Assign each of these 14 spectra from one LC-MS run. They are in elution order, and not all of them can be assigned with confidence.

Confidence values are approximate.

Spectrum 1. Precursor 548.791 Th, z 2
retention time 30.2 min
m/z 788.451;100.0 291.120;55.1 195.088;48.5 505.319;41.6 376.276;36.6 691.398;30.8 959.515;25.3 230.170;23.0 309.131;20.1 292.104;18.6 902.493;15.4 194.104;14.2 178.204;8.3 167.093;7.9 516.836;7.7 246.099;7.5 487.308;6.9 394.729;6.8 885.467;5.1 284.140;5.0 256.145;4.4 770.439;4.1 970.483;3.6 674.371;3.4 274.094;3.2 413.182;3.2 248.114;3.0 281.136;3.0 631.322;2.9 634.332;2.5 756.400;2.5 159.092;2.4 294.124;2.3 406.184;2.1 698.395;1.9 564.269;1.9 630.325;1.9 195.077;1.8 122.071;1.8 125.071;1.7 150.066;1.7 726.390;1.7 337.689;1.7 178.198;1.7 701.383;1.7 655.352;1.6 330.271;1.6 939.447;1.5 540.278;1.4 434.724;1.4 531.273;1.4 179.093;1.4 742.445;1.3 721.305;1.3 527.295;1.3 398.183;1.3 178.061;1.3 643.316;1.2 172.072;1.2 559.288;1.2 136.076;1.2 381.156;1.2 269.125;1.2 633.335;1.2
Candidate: HGNPWEK(+229.16) 0.99
Explained peaks:
376.28,y1 +K(+229.16)
505.32,y2 +E
691.40,y3 +W
788.45,y4 +P
394.73,y4^2
902.49,y5 +N
959.52,y6 +G
195.09,b2 +HG
309.13,b3 +N
406.18,b4 +P
721.31,b6 +WE
487.31,y2-H2O
674.37,y3-NH3
770.44,y4-H2O
885.47,y5-NH3
291.12,b3-H2O
292.10,b3-NH3
167.09,a2
281.14,a3
540.28,prec-NH3^2
172.07,internal-GN
256.15,internal-PW-CO
269.13,internal-GNP
284.14,internal-PW
398.18,internal-NPW
413.18,internal-PWE
159.09,immonium W
230.17,tag ion

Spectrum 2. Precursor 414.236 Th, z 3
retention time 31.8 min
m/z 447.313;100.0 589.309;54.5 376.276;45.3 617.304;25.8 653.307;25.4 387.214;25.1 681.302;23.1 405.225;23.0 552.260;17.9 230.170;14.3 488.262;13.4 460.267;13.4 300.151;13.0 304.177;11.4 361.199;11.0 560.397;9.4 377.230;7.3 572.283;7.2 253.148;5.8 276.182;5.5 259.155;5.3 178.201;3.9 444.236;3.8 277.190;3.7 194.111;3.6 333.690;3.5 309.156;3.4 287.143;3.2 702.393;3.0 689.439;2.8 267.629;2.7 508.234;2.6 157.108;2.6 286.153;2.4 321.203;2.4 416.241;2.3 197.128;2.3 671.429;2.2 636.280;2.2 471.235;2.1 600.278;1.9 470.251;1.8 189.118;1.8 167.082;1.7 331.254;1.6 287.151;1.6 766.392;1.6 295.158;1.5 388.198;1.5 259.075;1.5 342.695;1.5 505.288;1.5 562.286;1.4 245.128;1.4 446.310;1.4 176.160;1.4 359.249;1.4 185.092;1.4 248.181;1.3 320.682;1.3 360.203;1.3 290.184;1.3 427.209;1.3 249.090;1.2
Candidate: RFTM(+15.99)ELAK(+229.16) 0.99
Explained peaks:
376.28,y1 +K(+229.16)
447.31,y2 +A
560.40,y3 +L
689.44,y4 +E
304.18,b2 +RF
405.23,b3 +T
552.26,b4 +M(+15.99)
681.30,b5 +E
359.25,y1-NH3
671.43,y4-H2O
287.15,b2-NH3
387.21,b3-H2O
388.20,b3-NH3
194.11,b3-H2O^2
488.26,b4-CH4SO
267.63,b4-H2O^2
617.30,b5-CH4SO
276.18,a2
377.23,a3
653.31,a5
249.09,internal-TM(+15.99)
230.17,tag ion

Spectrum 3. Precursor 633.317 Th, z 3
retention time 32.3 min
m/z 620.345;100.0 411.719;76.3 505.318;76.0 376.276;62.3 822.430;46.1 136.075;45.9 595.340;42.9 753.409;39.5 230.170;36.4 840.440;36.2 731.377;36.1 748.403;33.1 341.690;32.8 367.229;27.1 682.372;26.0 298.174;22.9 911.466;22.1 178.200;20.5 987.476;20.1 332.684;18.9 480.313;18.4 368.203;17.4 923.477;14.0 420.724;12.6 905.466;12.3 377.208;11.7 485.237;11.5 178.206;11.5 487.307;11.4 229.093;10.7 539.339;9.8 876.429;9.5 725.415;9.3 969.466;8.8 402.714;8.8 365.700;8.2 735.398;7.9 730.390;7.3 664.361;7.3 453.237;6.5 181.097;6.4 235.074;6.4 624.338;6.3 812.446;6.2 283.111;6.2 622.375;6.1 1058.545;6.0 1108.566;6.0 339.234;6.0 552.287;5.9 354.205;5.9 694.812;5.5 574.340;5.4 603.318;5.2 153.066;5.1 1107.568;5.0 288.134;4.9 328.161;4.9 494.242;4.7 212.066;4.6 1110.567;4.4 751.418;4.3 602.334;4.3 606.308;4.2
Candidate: (+229.16)-HIDSASM(+15.99)YQN(+0.98)EK(+229.16) 0.99
Explained peaks:
376.28,y1 +K(+229.16)
505.32,y2 +E
620.35,y3 +N(+0.98)
748.40,y4 +Q
911.47,y5 +Y
367.23,b1 +(+229.16)-H
480.31,b2 +I
595.34,b3 +D
298.17,b3^2
682.37,b4 +S
341.69,b4^2
753.41,b5 +A
377.21,b5^2
840.44,b6 +S
420.72,b6^2
987.48,b7 +M(+15.99)
494.24,b7^2
487.31,y2-H2O
602.33,y3-H2O
603.32,y3-NH3
730.39,y4-H2O
731.38,y4-NH3
365.70,y4-H2O^2
664.36,b4-H2O
332.68,b4-H2O^2
735.40,b5-H2O
368.20,b5-H2O^2
822.43,b6-H2O
411.72,b6-H2O^2
923.48,b7-CH4SO
969.47,b7-H2O
485.24,b7-H2O^2
339.23,a1
725.42,a5
812.45,a6
235.07,internal-SM(+15.99)
136.08,immonium Y
230.17,tag ion

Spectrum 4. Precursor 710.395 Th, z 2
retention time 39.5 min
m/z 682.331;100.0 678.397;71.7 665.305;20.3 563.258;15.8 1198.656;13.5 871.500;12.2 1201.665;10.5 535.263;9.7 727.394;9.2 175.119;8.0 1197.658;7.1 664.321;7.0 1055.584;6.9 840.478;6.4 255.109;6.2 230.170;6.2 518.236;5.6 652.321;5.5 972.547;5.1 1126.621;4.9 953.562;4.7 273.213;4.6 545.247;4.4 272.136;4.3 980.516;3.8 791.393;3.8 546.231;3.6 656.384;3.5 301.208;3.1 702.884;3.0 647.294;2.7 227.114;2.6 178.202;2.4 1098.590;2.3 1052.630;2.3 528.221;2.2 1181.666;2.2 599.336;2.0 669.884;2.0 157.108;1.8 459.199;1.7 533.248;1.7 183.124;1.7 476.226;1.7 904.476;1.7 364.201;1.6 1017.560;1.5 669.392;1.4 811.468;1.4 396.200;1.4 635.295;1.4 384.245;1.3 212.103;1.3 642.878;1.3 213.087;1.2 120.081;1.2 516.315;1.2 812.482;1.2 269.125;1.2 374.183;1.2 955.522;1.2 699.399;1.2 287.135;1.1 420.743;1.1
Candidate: (+229.16)-AM(+15.99)TNQILVER 0.90
Explained peaks:
175.12,y1 +R
516.32,y4 +LVE
871.50,y7 +NQI
972.55,y8 +T
301.21,b1 +(+229.16)-A
791.39,b5
904.48,b6 +I
1017.56,b7 +L
157.11,y1-H2O
287.14,y2-NH3
955.52,y8-NH3
1055.58,y9-CH4SO
384.25,b2-CH4SO
599.34,b4-CH4SO
727.39,b5-CH4SO
840.48,b6-CH4SO
953.56,b7-CH4SO
1052.63,b8-CH4SO
1181.67,b9-CH4SO
273.21,a1
678.40,prec-CH4SO^2
230.17,tag ion

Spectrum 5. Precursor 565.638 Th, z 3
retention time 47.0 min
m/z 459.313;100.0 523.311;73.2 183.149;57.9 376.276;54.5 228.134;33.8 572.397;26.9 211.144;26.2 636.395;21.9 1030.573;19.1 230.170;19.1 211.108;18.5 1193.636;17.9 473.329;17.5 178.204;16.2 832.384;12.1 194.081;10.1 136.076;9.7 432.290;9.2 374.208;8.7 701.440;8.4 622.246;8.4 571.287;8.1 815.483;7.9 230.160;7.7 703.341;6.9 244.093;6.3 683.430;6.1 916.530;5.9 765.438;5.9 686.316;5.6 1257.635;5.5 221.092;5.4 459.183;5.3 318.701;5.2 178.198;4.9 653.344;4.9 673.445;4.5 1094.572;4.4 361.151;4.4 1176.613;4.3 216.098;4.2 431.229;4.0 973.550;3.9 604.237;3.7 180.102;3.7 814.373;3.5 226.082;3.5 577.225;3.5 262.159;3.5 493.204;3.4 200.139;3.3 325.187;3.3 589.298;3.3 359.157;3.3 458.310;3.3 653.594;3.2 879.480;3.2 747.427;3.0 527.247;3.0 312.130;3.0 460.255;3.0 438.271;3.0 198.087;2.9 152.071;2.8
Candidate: VQPIYGGTNEIM(+15.99)K(+229.16) 0.99
Explained peaks:
376.28,y1 +K(+229.16)
523.31,y2 +M(+15.99)
262.16,y2^2
636.40,y3 +I
318.70,y3^2
765.44,y4 +E
879.48,y5 +N
1094.57,y8 +GGT
1257.64,y9 +Y
228.13,b2 +VQ
325.19,b3 +P
438.27,b4 +I
459.31,y2-CH4SO
230.16,y2-CH4SO^2
572.40,y3-CH4SO
701.44,y4-CH4SO
747.43,y4-H2O
815.48,y5-CH4SO
916.53,y6-CH4SO
973.55,y7-CH4SO
1030.57,y8-CH4SO
1193.64,y9-CH4SO
211.11,b2-NH3
200.14,a2
198.09,internal-GGT-H2O
216.10,internal-GGT
374.21,internal-PIY
431.23,internal-PIYG
589.30,internal-PIYGGT
136.08,immonium Y
230.17,tag ion

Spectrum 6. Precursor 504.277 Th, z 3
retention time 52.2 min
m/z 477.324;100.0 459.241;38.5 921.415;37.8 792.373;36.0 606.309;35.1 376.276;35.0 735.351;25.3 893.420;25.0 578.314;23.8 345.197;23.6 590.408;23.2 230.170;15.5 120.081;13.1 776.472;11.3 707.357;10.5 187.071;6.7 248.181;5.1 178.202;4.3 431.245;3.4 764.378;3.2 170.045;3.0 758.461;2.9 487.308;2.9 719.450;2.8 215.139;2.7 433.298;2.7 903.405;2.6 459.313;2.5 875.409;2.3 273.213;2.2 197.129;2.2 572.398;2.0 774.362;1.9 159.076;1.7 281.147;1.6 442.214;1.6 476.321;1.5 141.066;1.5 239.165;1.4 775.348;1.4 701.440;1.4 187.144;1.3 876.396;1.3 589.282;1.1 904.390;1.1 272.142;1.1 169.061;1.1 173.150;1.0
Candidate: (+229.16)-N(+0.98)NFEGEITK(+229.16) 0.98
Explained peaks:
376.28,y1 +K(+229.16)
477.32,y2 +T
239.17,y2^2
590.41,y3 +I
719.45,y4 +E
776.47,y5 +G
345.20,b1 +(+229.16)-N(+0.98)
459.24,b2 +N
606.31,b3 +F
735.35,b4 +E
792.37,b5 +G
921.42,b6 +E
459.31,y2-H2O
572.40,y3-H2O
701.44,y4-H2O
758.46,y5-H2O
442.21,b2-NH3
589.28,b3-NH3
774.36,b5-H2O
775.35,b5-NH3
903.41,b6-H2O
904.39,b6-NH3
431.25,a2
578.31,a3
707.36,a4
764.38,a5
893.42,a6
159.08,internal-EG-CO
169.06,internal-EG-H2O
187.07,internal-EG
187.14,internal-IT-CO
197.13,internal-IT-H2O
215.14,internal-IT
120.08,immonium F
230.17,tag ion

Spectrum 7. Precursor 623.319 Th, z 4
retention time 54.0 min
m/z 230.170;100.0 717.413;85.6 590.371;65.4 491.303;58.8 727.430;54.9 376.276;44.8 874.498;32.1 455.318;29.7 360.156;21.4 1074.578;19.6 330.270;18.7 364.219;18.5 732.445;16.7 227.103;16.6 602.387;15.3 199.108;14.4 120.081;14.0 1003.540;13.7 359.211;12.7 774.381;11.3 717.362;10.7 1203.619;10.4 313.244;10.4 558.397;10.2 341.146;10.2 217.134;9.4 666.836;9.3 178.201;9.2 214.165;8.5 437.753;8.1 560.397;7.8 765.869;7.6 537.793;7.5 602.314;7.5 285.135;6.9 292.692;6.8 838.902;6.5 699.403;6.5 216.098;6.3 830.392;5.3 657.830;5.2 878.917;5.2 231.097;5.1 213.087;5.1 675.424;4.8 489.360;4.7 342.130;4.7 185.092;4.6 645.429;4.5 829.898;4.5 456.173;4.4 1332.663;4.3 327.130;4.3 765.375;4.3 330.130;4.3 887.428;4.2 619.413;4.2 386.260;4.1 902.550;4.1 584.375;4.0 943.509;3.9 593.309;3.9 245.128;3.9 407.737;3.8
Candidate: K(+229.16)PFDPENTEEAEFHVDK(+229.16) 0.95
Explained peaks:
376.28,y1 +K(+229.16)
491.30,y2 +D
590.37,y3 +V
727.43,y4 +H
364.22,y4^2
874.50,y5 +F
437.75,y5^2
1003.54,y6 +E
1074.58,y7 +A
537.79,y7^2
1203.62,y8 +E
602.31,y8^2
1332.66,y9 +E
666.84,y9^2
717.36,y10^2 +T
774.38,y11^2 +N
838.90,y12^2 +E
887.43,y13^2 +P
455.32,b2 +K(+229.16)P
602.39,b3 +F
717.41,b4 +D
359.21,b4^2
407.74,b5^2 +P
943.51,b6 +E
593.31,y8-H2O^2
657.83,y9-H2O^2
765.38,y11-H2O^2
765.87,y11-NH3^2
829.90,y12-H2O^2
830.39,y12-NH3^2
878.92,y13-NH3^2
584.38,b3-H2O
292.69,b3-H2O^2
699.40,b4-H2O
330.27,a1
185.09,internal-DP-CO
199.11,internal-PE-CO
213.09,internal-DP
216.10,internal-NT
217.13,internal-PF-CO
227.10,internal-PE
231.10,internal-TE
245.13,internal-PF
285.14,internal-FH
330.13,internal-EEA
341.15,internal-PEN
342.13,internal-DPE
360.16,internal-PFD
456.17,internal-DPEN
120.08,immonium F
230.17,tag ion

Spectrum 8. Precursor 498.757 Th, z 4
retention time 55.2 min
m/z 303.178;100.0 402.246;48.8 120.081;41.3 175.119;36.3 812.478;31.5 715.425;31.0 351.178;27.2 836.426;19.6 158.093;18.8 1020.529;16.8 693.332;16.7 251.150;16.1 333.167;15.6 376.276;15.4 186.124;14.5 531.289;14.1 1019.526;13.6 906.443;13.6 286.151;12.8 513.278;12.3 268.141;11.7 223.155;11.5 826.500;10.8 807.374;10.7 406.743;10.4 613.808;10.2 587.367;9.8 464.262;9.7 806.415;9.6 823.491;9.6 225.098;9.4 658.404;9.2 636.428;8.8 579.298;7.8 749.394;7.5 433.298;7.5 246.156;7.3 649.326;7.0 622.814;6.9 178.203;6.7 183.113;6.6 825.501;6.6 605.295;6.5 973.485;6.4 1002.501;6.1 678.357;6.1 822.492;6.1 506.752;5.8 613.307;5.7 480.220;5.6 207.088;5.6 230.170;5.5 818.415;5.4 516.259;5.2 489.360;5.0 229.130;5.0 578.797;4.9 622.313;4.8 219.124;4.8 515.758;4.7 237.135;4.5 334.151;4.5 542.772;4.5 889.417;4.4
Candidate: NVHINDNVLHSAFEVGAR 0.99
Explained peaks:
175.12,y1 +R
246.16,y2 +A
303.18,y3 +G
402.25,y4 +V
531.29,y5 +E
678.36,y6 +F
749.39,y7 +A
836.43,y8 +S
973.49,y9 +H
351.18,b3 +NVH
464.26,b4 +I
693.33,b6 +ND
807.37,b7 +N
906.44,b8 +V
1019.53,b9 +L
578.80,b10^2 +H
622.31,b11^2 +S
158.09,y1-NH3
229.13,y2-NH3
286.15,y3-NH3
513.28,y5-H2O
818.42,y8-H2O
333.17,b3-H2O
334.15,b3-NH3
889.42,b8-NH3
1002.50,b9-NH3
613.31,b11-H2O^2
186.12,a2
207.09,internal-HS-H2O
223.16,internal-HI-CO
225.10,internal-HS
237.14,internal-VH
251.15,internal-HI
480.22,internal-HIND
120.08,immonium F
622.81,b11^2 iso1
1020.53,b9 iso1

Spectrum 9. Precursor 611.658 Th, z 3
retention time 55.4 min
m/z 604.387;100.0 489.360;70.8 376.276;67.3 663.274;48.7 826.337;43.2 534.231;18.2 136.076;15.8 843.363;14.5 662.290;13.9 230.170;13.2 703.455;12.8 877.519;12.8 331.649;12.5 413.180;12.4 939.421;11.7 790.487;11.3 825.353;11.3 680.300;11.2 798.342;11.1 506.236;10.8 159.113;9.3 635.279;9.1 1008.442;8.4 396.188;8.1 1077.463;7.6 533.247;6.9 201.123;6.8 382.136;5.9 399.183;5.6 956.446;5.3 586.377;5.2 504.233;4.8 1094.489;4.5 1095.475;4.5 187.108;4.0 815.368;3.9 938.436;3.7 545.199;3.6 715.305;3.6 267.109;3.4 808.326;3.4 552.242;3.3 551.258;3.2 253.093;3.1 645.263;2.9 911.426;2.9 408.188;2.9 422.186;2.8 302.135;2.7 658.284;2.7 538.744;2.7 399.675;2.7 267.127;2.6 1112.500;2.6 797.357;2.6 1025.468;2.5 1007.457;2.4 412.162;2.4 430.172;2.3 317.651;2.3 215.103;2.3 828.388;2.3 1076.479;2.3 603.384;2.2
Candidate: QGIDHEYLSSVDLK(+229.16) 0.99
Explained peaks:
376.28,y1 +K(+229.16)
489.36,y2 +L
604.39,y3 +D
703.46,y4 +V
790.49,y5 +S
877.52,y6 +S
551.26,b5
680.30,b6 +E
843.36,b7 +Y
422.19,b7^2
956.45,b8 +L
586.38,y3-H2O
396.19,b4-H2O
533.25,b5-H2O
534.23,b5-NH3
267.13,b5-H2O^2
662.29,b6-H2O
663.27,b6-NH3
331.65,b6-H2O^2
825.35,b7-H2O
826.34,b7-NH3
413.18,b7-H2O^2
938.44,b8-H2O
939.42,b8-NH3
1025.47,b9-H2O
1112.50,b10-H2O
815.37,a7
159.11,internal-SV-CO
187.11,internal-SV
201.12,internal-LS
215.10,internal-VD
253.09,internal-DH
267.11,internal-HE
302.14,internal-SVD
382.14,internal-DHE
412.16,internal-HEY-H2O
430.17,internal-HEY
545.20,internal-DHEY
136.08,immonium Y
230.17,tag ion

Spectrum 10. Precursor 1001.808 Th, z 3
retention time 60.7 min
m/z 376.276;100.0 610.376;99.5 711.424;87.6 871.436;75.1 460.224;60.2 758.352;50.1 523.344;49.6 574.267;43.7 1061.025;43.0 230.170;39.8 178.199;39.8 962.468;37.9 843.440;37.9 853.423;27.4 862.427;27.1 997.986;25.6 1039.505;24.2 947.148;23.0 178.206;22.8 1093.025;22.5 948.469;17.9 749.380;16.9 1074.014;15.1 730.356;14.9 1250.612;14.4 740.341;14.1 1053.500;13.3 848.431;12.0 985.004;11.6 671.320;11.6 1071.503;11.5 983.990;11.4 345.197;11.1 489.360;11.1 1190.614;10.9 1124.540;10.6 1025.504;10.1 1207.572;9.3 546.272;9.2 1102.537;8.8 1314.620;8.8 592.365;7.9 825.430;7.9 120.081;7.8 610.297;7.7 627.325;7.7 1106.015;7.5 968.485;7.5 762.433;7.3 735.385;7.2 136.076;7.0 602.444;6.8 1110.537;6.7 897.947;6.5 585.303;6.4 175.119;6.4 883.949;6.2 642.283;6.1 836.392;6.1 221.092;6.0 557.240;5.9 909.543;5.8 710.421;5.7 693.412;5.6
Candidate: (+229.16)-GELLGC(+57.02)FGLTEPNHGSDPGGM(+15.99)ETRAR 0.25; alternatively (+229.16)-HDC(+57.02)TFTYEVIVVDDGSEDQTSK(+229.16) 0.10
Explained peaks, taking the likeliest candidate:
175.12,y1 +R
836.39,y7
897.95,b15-NH3^2
120.08,immonium F
230.17,tag ion

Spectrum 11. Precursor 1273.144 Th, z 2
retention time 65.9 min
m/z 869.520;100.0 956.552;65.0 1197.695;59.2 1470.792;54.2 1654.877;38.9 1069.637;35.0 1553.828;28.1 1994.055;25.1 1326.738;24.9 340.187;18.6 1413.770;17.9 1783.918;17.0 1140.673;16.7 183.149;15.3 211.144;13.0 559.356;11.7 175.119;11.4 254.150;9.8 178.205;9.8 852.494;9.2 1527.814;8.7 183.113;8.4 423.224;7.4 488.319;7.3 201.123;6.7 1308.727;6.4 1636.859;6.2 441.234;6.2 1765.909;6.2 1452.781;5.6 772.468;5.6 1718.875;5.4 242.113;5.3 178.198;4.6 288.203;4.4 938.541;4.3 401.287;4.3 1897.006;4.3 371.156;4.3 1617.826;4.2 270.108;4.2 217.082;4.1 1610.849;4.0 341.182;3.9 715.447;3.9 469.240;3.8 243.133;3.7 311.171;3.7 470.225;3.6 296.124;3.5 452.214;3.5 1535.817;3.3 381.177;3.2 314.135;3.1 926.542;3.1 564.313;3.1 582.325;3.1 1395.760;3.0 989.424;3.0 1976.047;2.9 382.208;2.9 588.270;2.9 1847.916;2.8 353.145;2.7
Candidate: VTASEPLETM(+15.99)GSEGALSPGGVASLLR 0.99
Explained peaks:
175.12,y1 +R
288.20,y2 +L
401.29,y3 +L
488.32,y4 +S
559.36,y5 +A
715.45,y7 +GV
772.47,y8 +G
869.52,y9 +P
956.55,y10 +S
1069.64,y11 +L
1140.67,y12 +A
1197.70,y13 +G
1326.74,y14 +E
1413.77,y15 +S
1470.79,y16 +G
1617.83,y17 +M(+15.99)
1718.88,y18 +T
1847.92,y19 +E
201.12,b2 +VT
852.49,y9-NH3
938.54,y10-H2O
1308.73,y14-H2O
1395.76,y15-H2O
1452.78,y16-H2O
1553.83,y17-CH4SO
1654.88,y18-CH4SO
1783.92,y19-CH4SO
1897.01,y20-CH4SO
1994.06,y21-CH4SO
183.11,b2-H2O
254.15,b3-H2O
341.18,b4-H2O
470.23,b5-H2O
183.15,internal-PL-CO
211.14,internal-PL
217.08,internal-SE
242.11,internal-SPG
243.13,internal-LE
296.12,internal-SEP-H2O
311.17,internal-PGGV
314.14,internal-SEP
340.19,internal-EPL
382.21,internal-PGGVA
441.23,internal-PLET
469.24,internal-PGGVAS
588.27,internal-PLETM(+15.99)

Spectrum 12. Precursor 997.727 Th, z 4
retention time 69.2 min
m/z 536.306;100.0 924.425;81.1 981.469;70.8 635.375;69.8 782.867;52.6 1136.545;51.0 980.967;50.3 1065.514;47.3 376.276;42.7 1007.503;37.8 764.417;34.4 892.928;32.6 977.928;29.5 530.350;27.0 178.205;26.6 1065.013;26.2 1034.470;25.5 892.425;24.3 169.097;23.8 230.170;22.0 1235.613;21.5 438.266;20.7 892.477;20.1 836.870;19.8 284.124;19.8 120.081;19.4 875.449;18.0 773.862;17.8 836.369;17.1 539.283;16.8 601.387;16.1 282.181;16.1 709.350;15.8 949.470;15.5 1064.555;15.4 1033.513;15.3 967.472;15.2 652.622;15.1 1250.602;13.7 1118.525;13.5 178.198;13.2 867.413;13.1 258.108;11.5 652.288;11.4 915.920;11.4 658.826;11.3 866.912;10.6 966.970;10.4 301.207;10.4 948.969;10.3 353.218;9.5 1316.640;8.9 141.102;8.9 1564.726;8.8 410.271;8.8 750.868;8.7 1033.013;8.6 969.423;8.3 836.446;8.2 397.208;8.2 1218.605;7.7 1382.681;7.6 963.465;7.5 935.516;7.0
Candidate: (+229.16)-AHC(+57.02)LSEVEH(+15.99)DTM(+15.99)PADLPAIAADFVEDQEVC(+57.02)K(+229.16) 0.60
Explained peaks:
376.28,y1 +K(+229.16)
536.31,y2 +C(+57.02)
635.38,y3 +V
764.42,y4 +E
892.48,y5 +Q
1007.50,y6 +D
1136.55,y7 +E
1235.61,y8 +V
1382.68,y9 +F
301.21,b1 +(+229.16)-A
438.27,b2 +H
836.37,b12^2
977.93,b15^2 +PAD
652.29,b15^3
1034.47,b16^2 +L
875.45,y5-NH3
410.27,a2
258.11,internal-AAD
282.18,internal-LPA
284.12,internal-PAD
353.22,internal-PAIA
397.21,internal-PADL
539.28,internal-PAIAAD
120.08,immonium F
230.17,tag ion
652.62,b15^3 iso1
836.87,b12^2 iso1

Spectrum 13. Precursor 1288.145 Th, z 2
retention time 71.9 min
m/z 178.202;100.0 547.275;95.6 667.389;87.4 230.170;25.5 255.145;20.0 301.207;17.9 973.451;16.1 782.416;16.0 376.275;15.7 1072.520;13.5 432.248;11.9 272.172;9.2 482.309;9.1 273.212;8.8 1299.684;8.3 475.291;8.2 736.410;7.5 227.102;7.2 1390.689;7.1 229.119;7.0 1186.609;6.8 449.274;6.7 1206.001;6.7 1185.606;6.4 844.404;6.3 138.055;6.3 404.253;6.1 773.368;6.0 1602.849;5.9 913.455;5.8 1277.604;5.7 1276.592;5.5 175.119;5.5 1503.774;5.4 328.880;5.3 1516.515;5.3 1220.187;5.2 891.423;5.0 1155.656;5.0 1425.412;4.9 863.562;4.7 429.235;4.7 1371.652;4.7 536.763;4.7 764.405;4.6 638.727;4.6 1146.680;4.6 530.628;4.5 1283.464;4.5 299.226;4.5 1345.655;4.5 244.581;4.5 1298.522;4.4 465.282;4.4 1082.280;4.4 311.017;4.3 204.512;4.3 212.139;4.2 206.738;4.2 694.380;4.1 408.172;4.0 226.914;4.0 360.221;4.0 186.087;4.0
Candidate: (+229.16)-AMDPEAEVLLAYEMN(+0.98)GQPLPR at M+1 0.90
Explained peaks:
175.12,y1 +R
272.17,y2 +P
482.31,y4 +PL
667.39,y6 +GQ
782.42,y7 +N(+0.98)
913.46,y8 +M
1276.59,y11 +AYE
301.21,b1 +(+229.16)-A
432.25,b2 +M
547.28,b3 +D
773.37,b5 +PE
844.40,b6 +A
973.45,b7 +E
1072.52,b8 +V
1185.61,b9 +L
255.15,y2-NH3
465.28,y4-NH3
273.21,a1
404.25,a2
186.09,internal-GQ
227.10,internal-PE
229.12,internal-EV
230.17,tag ion
1186.61,b9 iso1
1277.60,y11 iso1

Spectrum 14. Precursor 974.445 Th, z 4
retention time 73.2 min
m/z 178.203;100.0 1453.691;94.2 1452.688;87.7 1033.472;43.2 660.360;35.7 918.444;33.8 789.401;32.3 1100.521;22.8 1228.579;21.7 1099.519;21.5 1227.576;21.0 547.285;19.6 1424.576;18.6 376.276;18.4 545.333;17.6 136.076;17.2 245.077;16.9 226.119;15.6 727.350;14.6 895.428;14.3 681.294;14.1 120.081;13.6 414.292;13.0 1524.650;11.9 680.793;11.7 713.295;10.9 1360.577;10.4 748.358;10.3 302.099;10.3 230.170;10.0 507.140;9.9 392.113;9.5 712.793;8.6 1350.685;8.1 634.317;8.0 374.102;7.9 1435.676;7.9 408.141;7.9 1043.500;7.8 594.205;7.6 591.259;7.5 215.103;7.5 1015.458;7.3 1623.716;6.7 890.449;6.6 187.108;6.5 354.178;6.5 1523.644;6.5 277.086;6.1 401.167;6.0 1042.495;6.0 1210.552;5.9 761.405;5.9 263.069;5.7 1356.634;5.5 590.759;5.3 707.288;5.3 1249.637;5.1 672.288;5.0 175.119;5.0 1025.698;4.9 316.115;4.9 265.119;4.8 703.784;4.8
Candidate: (+229.16)-ALMDEEDM(+15.99)EDVVDADEYLIPQQGFFNSPSTSR at M+1 0.98
Explained peaks:
175.12,y1 +R
547.29,y5
634.32,y6 +S
748.36,y7 +N
895.43,y8 +F
1042.50,y9 +F
1099.52,y10 +G
1227.58,y11 +Q
1452.69,y13 +PQ
1043.50,y18^2
414.29,b2 +(+229.16)-AL
545.33,b3 +M
660.36,b4 +D
789.40,b5 +E
918.44,b6 +E
1033.47,b7 +D
1424.58,b10 +M(+15.99)ED
1523.64,b11 +V
1210.55,y11-NH3
1015.46,b7-H2O
1360.58,b10-CH4SO
761.41,a5
890.45,a6
187.11,internal-DV-CO
215.10,internal-DV
226.12,internal-PQ
245.08,internal-DE
263.07,internal-DM(+15.99)
277.09,internal-M(+15.99)E
302.10,internal-DAD
316.12,internal-ADE
354.18,internal-PQQ
374.10,internal-EDM(+15.99)-H2O
392.11,internal-EDM(+15.99)
401.17,internal-VDAD
408.14,internal-DEY
507.14,internal-DM(+15.99)ED
120.08,immonium F
136.08,immonium Y
230.17,tag ion
1100.52,y10 iso1
1228.58,y11 iso1
1453.69,y13 iso1
1524.65,b11 iso1

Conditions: Taxon: Mus musculus. Conditions of this sample: run type: fraction series; material: liver; genotype: Hlcs floxed; time: 24 h fasted; tmt mix: eGFP-injected control and iCre-injected Hlcs liver knockout; fraction: 19. enzyme=trypsin. Instrument used: Orbitrap Fusion Lumos. Fragmentation used: HCD.